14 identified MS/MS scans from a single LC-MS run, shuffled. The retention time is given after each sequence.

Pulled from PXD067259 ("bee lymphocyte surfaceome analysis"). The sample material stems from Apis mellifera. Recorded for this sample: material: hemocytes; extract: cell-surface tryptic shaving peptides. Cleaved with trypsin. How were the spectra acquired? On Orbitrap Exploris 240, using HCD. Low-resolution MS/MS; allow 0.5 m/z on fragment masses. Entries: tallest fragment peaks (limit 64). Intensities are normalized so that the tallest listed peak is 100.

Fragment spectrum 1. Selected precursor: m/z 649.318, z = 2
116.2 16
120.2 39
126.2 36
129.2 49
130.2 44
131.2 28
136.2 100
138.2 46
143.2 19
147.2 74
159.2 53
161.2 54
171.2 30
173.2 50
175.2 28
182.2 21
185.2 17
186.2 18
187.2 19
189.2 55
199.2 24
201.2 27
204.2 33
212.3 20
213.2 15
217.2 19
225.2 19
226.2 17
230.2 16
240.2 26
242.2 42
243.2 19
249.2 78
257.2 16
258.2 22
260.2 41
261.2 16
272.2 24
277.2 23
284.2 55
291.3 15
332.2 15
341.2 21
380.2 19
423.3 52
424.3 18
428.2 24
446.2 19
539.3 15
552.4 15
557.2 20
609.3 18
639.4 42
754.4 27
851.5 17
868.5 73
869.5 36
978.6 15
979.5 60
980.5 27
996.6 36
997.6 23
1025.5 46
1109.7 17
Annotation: y1 +K at 147.2 | y2 +L at 260.2 | y3 +Y at 423.3 | y4 +E at 552.4 | y5 +S at 639.4 | y6 +D at 754.4 | y7 +N at 868.5 | y8 +Q at 996.6 | y9 +L at 1109.7 | b2 +TS at 189.2 | y1-H2O at 129.2 | y2-H2O at 242.2 | b2-H2O at 171.2 | b3-H2O at 284.2 | a2 at 161.2 | imm(Y) at 136.2 | y3 iso1 at 424.3 | y7 iso1 at 869.5 | y8 iso1 at 997.6
What it could be: {"TSLQNDSEYLK": "secure, 99%"}
Recorded at 16.0 min

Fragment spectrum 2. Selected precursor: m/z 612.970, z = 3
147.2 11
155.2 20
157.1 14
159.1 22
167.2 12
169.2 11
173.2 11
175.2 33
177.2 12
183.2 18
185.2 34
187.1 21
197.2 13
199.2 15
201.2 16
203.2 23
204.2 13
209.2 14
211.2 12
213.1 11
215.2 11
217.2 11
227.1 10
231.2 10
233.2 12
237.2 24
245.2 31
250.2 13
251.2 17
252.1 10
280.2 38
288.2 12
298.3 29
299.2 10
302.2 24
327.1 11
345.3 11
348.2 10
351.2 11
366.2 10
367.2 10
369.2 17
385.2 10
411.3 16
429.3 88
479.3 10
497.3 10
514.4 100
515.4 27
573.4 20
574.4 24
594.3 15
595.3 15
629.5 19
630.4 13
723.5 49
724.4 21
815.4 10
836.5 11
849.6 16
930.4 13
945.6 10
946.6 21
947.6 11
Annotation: y1 +R at 175.2 | y4 +PIE at 514.4 | y5 +D at 629.5 | y7 +SV at 815.4 | b2 +HV at 237.2 | b3 +E at 366.2 | b4 +I at 479.3 | b5 +D at 594.3 | b6 +E at 723.5 | b7 +I at 836.5 | y1-H2O at 157.1 | y4-NH3 at 497.3 | b3-H2O at 348.2 | a2 or y3++ at 209.2 | y4 iso1 at 515.4 | b6 iso1 at 724.4
What it could be: {"HVEIDEIADSVDPIER": "secure, 99%"}
Recorded at 36.8 min

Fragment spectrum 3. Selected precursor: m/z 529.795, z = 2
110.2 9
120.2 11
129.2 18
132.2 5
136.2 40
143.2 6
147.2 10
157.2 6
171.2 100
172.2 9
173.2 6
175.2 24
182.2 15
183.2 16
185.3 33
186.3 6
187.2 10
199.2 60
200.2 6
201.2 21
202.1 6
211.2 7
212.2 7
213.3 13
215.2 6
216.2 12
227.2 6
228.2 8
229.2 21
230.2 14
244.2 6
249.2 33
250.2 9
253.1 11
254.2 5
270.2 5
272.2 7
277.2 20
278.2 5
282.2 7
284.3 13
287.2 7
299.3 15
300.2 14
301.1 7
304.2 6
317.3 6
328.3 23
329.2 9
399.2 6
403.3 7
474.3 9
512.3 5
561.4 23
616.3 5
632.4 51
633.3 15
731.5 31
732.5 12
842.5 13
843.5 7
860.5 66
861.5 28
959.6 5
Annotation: y1 +R at 175.2 | y2 +E at 304.2 | y3 +V at 403.3 | y4 +A at 474.3 | y5 +S at 561.4 | y6 +A at 632.4 | y7 +V at 731.5 | y8 +E at 860.5 | y9 +V at 959.6 | b2 +VV at 199.2 | b3 +E at 328.3 | y1-H2O at 157.2 | y2-NH3 at 287.2 | y5-H2O++ at 272.2 | y8-H2O at 842.5 | b2-NH3 at 182.2 | a2 at 171.2 | a4 at 399.2 | y6 iso1 at 633.3 | y7 iso1 at 732.5 | y8 iso1 at 861.5
What it could be: {"VVEVASAVER": "secure, 99%"}
Recorded at 13.9 min

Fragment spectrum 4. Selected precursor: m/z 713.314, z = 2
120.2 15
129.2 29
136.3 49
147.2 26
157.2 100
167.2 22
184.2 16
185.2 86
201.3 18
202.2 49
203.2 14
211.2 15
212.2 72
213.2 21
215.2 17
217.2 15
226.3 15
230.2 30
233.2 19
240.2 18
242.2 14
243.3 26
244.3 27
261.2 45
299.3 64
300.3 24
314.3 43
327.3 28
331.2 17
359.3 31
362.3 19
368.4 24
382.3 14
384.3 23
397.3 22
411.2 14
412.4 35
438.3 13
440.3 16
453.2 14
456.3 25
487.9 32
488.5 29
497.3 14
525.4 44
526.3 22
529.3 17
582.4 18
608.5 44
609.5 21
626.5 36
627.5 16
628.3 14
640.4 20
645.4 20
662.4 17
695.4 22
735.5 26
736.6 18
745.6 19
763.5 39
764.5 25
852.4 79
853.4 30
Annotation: y1 +K at 147.2 | y3 +SY at 397.3 | y5 +NE at 640.4 | y7 +PD at 852.4 | b2 +AL at 185.2 | b3 +E at 314.3 | y1-H2O at 129.2 | b2-H2O at 167.2 | a2 at 157.2 | imm(Y) at 136.3 | y7 iso1 at 853.4
What it could be: {"ALEMEPDNESYK": "secure, 99%"}
Recorded at 15.4 min

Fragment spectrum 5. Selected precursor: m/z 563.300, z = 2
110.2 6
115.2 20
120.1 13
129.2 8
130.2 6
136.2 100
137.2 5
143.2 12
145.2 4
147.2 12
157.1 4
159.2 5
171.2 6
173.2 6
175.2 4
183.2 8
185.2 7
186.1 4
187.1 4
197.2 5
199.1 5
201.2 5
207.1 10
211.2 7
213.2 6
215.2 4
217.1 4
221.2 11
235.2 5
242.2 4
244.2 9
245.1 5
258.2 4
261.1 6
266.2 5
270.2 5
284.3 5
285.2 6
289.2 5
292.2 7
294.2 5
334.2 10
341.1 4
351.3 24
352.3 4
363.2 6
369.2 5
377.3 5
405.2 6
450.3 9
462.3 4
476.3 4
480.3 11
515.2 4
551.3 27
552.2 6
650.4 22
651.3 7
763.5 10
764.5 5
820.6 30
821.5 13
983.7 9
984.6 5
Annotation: y1 +K at 147.2 | y2 +F at 294.2 | y3 +G at 351.3 | y4 +E at 480.3 | y5 +A at 551.3 | y6 +V at 650.4 | y7 +L at 763.5 | y8 +G at 820.6 | y9 +Y at 983.7 | b2 +AA at 143.2 | b4 +YG at 363.2 | b5 +L at 476.3 | y1-H2O at 129.2 | y3-NH3 at 334.2 | y4-H2O at 462.3 | a2 at 115.2 | imm(F) at 120.1 | imm(Y) at 136.2 | y3 iso1 at 352.3 | y5 iso1 at 552.2 | y6 iso1 at 651.3 | y7 iso1 at 764.5 | y8 iso1 at 821.5 | y9 iso1 at 984.6
What it could be: {"AAYGLVAEGFK": "secure, 99%"}
Recorded at 28.1 min

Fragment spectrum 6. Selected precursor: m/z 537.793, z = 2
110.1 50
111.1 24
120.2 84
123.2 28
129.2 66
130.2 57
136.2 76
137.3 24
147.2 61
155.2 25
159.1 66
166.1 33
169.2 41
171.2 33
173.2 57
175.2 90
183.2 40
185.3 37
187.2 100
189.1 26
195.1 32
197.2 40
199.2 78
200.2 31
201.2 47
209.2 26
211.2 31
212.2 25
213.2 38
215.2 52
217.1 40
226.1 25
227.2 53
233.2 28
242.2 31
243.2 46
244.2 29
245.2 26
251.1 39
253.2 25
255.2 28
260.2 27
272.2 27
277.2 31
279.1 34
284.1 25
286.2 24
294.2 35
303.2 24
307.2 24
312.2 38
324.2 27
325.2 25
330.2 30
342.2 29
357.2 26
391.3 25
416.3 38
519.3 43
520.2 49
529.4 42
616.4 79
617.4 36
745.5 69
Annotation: y1 +R at 175.2 | y2 +Q at 303.2 | y3 +L at 416.3 | y4 +L at 529.4 | y5 +S at 616.4 | y6 +E at 745.5 | b2 +ES at 217.1 | b3 +L at 330.2 | y2-NH3 at 286.2 | b3-H2O at 312.2 | a2 at 189.1 | y5 iso1 at 617.4
What it could be: {"ESLESLLQR": "secure, 99%"}
Recorded at 33.3 min

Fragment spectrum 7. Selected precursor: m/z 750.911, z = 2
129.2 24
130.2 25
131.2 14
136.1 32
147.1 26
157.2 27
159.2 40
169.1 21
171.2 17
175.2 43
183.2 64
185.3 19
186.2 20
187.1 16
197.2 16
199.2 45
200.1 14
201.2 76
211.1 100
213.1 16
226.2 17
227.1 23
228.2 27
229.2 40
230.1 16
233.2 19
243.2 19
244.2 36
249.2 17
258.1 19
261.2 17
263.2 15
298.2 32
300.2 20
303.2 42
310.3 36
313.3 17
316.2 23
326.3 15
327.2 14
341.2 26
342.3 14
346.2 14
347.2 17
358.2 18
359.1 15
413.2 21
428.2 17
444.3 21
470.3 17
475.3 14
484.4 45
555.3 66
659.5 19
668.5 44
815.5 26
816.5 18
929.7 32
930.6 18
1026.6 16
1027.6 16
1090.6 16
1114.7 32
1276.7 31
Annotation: y1 +R at 175.2 | y4 +PVL at 484.4 | y6 +IA at 668.5 | y8 +NF at 929.7 | y10 +GQ at 1114.7 | b2 +DL at 229.2 | b3 +S at 316.2 | b5 +AG at 444.3 | y1-H2O at 157.2 | b2-H2O at 211.1 | b3-H2O at 298.2 | a2 at 201.2 | y5 or b6-NH3 at 555.3 | y7 or b8-H2O at 815.5 | y8 iso1 at 930.6
What it could be: {"DLSAGQNFIAPVLR": "secure, 99%"}
Recorded at 42.8 min

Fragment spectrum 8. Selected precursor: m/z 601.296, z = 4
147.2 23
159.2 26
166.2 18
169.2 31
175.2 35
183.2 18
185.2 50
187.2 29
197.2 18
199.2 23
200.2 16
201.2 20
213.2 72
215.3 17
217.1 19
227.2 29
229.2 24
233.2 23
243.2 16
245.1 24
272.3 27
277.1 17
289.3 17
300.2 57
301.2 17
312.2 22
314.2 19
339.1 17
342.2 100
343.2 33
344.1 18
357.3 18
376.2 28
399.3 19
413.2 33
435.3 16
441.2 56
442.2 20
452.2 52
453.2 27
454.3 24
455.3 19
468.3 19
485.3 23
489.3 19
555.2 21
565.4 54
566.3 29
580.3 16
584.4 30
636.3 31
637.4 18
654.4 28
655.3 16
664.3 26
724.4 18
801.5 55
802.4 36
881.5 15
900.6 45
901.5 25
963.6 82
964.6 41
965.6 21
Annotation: y1 +R at 175.2 | y2 +N at 289.3 | y3 +Y at 452.2 | y4 +L at 565.4 | y5 +V at 664.3 | y8 +PSD at 963.6 | b3 +NSH at 339.1 | b4 +E at 468.3 | b5 +S at 555.2 | b6 +V at 654.4 | b8 +FV at 900.6 | y2-NH3 at 272.3 | y3-NH3 at 435.3 | b6-H2O at 636.3 | b7 or y14++ at 801.5 | b8 iso1 at 901.5 | y8 iso1 at 964.6
What it could be: {"NSHESVFVVPDEVPSDVLYNR": "secure, 99%"}
Recorded at 44.5 min

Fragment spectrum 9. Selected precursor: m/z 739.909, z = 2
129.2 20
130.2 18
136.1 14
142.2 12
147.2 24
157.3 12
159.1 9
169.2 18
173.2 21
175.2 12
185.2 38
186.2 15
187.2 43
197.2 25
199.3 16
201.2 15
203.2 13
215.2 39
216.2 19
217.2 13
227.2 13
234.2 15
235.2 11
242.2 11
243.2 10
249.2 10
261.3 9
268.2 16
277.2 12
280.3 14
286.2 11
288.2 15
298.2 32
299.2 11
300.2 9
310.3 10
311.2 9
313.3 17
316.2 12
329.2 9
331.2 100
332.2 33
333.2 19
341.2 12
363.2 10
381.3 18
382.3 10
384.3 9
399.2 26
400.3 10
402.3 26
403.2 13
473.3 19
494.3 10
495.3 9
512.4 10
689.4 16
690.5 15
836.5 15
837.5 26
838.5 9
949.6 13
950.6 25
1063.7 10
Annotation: y1 +K at 147.2 | y2 +S at 234.2 | y3 +P at 331.2 | y4 +A at 402.3 | y5 +A at 473.3 | y7 +SE at 689.4 | y8 +F at 836.5 | y9 +L at 949.6 | b2 +LT at 215.2 | b3 +T at 316.2 | y1-H2O at 129.2 | y3-H2O at 313.3 | y4-H2O at 384.3 | b2-H2O at 197.2 | b3-H2O at 298.2 | b4-H2O at 399.2 | b5-H2O at 512.4 | a2 at 187.2 | a3 at 288.2 | b4-H2O iso1 at 400.3
What it could be: {"LTTTLLFSEAAPSK": "secure, 99%"}
Recorded at 36.9 min

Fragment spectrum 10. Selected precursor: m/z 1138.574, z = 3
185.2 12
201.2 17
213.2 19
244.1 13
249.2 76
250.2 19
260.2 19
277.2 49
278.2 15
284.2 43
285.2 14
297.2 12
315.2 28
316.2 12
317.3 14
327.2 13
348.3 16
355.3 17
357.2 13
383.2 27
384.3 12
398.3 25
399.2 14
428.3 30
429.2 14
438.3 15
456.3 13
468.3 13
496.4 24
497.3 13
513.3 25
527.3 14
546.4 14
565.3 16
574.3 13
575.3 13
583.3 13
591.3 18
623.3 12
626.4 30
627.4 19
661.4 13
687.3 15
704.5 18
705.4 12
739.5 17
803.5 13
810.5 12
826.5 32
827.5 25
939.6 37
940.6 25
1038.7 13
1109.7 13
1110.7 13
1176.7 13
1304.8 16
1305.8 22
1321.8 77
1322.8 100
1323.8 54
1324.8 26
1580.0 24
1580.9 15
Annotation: y2 +HK at 284.2 | y3 +N at 398.3 | y4 +D at 513.3 | y5 +L at 626.4 | y6 +L at 739.5 | y7 +S at 826.5 | y8 +L at 939.6 | y9 +V at 1038.7 | y10 +A at 1109.7 | y12 +PD at 1321.8 | b2 +YI at 277.2 | b3 +A at 348.3 | b5 +EN at 591.3 | b6 +L at 704.5 | b7 +V at 803.5 | y4-NH3 at 496.4 | y12-NH3 at 1304.8 | b5-NH3 at 574.3 | b6-NH3 at 687.3 | a2 at 249.2
What it could be: {"YIAENLVENGATMQMGIGSIPDAVLSLLDNHK": "secure, 99%"}
Recorded at 51.2 min

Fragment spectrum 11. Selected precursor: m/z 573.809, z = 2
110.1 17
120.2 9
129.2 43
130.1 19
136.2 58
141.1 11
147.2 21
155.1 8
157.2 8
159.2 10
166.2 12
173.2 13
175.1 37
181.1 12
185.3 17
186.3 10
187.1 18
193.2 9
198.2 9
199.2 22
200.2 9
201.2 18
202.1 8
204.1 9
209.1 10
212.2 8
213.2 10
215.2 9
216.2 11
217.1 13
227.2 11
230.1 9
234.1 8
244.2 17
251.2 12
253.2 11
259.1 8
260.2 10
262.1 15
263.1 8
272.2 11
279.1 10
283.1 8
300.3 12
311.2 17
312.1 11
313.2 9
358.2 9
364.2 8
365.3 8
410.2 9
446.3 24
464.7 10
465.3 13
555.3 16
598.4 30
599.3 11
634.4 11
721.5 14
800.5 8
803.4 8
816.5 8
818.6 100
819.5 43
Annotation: y1 +R at 175.1 | y4 +TVA at 446.3 | y6 +ST at 634.4 | y7 +S at 721.5 | y8 +P at 818.6 | b2 +IS at 201.2 | y1-H2O at 157.2 | b3-H2O at 311.2 | a2 at 173.2 | y8 iso1 at 819.5
What it could be: {"ISQPSSTTVAR": "secure, 99%"}
Recorded at 9.6 min

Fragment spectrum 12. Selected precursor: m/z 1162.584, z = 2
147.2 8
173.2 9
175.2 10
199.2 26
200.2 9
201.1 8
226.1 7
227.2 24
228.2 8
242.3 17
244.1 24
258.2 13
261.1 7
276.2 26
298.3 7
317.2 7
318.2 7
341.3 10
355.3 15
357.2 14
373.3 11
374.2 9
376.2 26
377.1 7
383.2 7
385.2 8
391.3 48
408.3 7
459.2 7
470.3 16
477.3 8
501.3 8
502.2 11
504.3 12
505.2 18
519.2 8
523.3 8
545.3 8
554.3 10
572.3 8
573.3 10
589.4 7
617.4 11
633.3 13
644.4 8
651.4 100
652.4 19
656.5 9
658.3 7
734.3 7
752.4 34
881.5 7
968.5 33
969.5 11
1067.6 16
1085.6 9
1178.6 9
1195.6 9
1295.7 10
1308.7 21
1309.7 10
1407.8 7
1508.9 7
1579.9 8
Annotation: y1 +K at 147.2 | y2 +E at 276.2 | y3 +D at 391.3 | y4 +Y at 554.3 | y5 +P at 651.4 | y6 +T at 752.4 | y7 +E at 881.5 | y8 +S at 968.5 | y9 +V at 1067.6 | y10 +Q at 1195.6 | y11 +L at 1308.7 | y12 +V at 1407.8 | y13 +T at 1508.9 | y14 +A at 1579.9 | b2 +LI at 227.2 | b3 +Q at 355.3 | b4 +D at 470.3 | b5 +F at 617.4 | y2-H2O at 258.2 | y3-H2O at 373.3 | y5-H2O at 633.3 | y6-H2O at 734.3 | y10-NH3 at 1178.6 | a2 at 199.2 | a5 at 589.4 | y5 iso1 at 652.4 | y8 iso1 at 969.5 | y11 iso1 at 1309.7
What it could be: {"LIQDFQATVLQVSETPYDEK": "secure, 99%"}
Recorded at 46.5 min

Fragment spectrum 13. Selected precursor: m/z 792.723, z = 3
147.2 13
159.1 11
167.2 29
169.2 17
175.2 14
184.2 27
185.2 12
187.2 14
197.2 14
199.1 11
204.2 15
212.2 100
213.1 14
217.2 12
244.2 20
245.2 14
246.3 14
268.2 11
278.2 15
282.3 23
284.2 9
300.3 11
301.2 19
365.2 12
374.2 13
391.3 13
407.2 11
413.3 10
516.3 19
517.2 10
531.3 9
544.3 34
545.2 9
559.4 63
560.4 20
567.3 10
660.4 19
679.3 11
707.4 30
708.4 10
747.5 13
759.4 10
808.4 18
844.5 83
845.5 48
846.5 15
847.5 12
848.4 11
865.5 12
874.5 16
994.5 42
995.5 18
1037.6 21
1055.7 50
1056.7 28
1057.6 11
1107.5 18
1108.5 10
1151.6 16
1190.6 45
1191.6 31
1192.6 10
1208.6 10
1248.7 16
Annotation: y1 +K at 147.2 | y2 +M at 278.2 | y3 +L at 391.3 | y5 +PA at 559.4 | y6 +T at 660.4 | y7 +S at 747.5 | y8 +P at 844.5 | y10 +PN at 1055.7 | b2 +NE at 244.2 | b3 +Y at 407.2 | b4 +H at 544.3 | b5 +Y at 707.4 | b6 +T at 808.4 | b7 +G at 865.5 | b8 +E at 994.5 | b9 +L at 1107.5 | b10 +T at 1208.6 | y10-H2O at 1037.6 | y11-NH3 at 1151.6 | b10-H2O at 1190.6 | a4 at 516.3 | a5 at 679.3 | b4 iso1 at 545.2 | y5 iso1 at 560.4 | b5 iso1 at 708.4 | y8 iso1 at 845.5 | b8 iso1 at 995.5 | y10 iso1 at 1056.7 | b9 iso1 at 1108.5 | b10-H2O iso1 at 1191.6
What it could be: {"NEYHYTGELTIPNPSTPALMK": "secure, 99%"}
Recorded at 40.2 min

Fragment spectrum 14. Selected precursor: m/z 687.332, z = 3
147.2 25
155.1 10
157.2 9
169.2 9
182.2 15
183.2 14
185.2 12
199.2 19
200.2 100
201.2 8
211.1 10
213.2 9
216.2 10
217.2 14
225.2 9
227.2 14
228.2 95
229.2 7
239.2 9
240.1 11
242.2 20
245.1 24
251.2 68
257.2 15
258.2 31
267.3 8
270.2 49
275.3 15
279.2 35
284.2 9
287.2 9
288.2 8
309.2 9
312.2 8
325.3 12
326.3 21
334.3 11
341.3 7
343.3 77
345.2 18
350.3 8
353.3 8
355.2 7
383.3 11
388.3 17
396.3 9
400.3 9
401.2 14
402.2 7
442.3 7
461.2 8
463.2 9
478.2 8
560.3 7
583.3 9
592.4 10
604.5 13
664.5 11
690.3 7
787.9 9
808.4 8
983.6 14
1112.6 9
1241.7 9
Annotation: y1 +K at 147.2 | y2 +Q at 275.3 | y3 +L at 388.3 | y5 +SE at 604.5 | y8 +SEY at 983.6 | y9 +E at 1112.6 | y10 +E at 1241.7 | y13++ +PVH at 787.9 | b2 +ED at 245.1 | y2-H2O at 257.2 | y2-NH3 at 258.2 | b2-H2O at 227.2 | b6-H2O at 664.5 | a2 at 217.2
What it could be: {"EDIKPVHEESEYSELQK": "secure, 99%"}
Recorded at 15.9 min